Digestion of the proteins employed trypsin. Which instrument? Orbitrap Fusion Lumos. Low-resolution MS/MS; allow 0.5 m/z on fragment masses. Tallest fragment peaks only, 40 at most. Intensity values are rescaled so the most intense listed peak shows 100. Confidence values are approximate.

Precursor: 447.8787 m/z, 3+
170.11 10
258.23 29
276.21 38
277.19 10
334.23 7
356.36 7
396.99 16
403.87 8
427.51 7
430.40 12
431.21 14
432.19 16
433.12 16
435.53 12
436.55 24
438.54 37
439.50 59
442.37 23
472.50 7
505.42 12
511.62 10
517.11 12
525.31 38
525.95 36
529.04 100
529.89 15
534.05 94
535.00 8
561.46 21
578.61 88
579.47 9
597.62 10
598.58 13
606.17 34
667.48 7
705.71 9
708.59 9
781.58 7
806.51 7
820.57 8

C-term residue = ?
K = lysine.

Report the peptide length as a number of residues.
10 residues.

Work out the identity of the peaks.
- y2 +EK, 276.21
- y4 +ND, 505.42
- y6 +DW, 806.51
- y6++, 403.87
- y7++ +H, 472.50
- y8++ +L, 529.04
- y9++ +V, 578.61
- b8++, 534.05
- b9++ +E, 598.58
- a2 or y2-H2O, 258.23

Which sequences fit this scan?
* WVLHDWNDEK 99%